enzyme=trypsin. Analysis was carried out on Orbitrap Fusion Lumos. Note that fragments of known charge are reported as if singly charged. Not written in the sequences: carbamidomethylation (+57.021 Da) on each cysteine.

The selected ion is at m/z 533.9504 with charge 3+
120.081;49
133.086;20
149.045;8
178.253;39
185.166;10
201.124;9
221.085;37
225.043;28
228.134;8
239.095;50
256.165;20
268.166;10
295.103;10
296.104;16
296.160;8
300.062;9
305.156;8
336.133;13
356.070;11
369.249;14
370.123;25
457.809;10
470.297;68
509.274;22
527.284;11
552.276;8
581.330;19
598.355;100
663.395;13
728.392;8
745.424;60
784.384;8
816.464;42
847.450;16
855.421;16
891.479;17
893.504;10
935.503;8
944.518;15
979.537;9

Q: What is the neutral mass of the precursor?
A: The value is 1598.829 Da, the product of (m/z − 1.00728) and 3.

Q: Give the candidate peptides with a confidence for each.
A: EAINVEQAFQTIAR(+10.01) [0.99]

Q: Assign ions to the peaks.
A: 598.36 (y5), 470.30 (y4), 745.42 (y6), 120.08 (immonium F), 816.46 (y7), 509.27 (b5-H2O), 256.17 (y2), 581.33 (y5-NH3), 855.42 (b8), 944.52 (y8), 369.25 (y3), 527.28 (b5), 296.16 (b3-H2O), 784.38 (b7), 228.13 (internal IN), 728.39 (y6-NH3)

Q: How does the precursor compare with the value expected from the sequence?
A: Theory gives m/z 533.9503; the error is then +0.1 ppm.

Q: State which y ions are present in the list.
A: y2, y3, y4, y5, y6, y7 and y8.

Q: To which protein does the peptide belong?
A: Ras-related protein Rab-7a (RAB7A, P51149), residues 158 to 171.

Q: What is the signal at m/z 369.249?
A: For m/z 369.249, the assignment is y3: the last 3 residues (IAR), charge 1+.